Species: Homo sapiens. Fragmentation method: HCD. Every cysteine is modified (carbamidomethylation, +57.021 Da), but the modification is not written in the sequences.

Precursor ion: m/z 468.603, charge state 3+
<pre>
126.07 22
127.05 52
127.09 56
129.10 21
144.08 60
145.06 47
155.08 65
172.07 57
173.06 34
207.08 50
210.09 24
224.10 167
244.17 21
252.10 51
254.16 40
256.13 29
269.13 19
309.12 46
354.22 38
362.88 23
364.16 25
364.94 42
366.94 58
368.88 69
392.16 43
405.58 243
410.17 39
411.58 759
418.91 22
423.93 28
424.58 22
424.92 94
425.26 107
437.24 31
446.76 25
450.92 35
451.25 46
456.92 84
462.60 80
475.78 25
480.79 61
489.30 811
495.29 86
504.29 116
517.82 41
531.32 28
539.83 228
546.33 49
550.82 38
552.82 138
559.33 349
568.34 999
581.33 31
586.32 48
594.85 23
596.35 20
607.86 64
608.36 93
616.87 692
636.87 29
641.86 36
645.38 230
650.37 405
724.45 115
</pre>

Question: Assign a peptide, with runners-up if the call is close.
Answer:
* NGPGTPRPLNRPK: confident

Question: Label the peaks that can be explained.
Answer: 127.09 internal GP-CO | 129.10 y1-H2O | 144.08 a2 | 155.08 internal GP | 172.07 b2 | 244.17 y2 | 252.10 b3-NH3 | 254.16 internal PR | 256.13 internal PGT | 269.13 b3 | 309.12 b4-NH3 | 354.22 y6-NH3^2 | 410.17 b5-NH3 | 411.58 y11^3 | 462.60 parent-H2O^3 | 480.79 y8-NH3^2 | 489.30 y8^2 | 531.32 y9-NH3^2 | 539.83 y9^2 | 559.33 y10-H2O^2 | 568.34 y10^2 | 607.86 y11-H2O^2 | 608.36 y11-NH3^2 | 616.87 y11^2 | 636.87 y12-NH3^2 | 645.38 y12^2 | 724.45 y6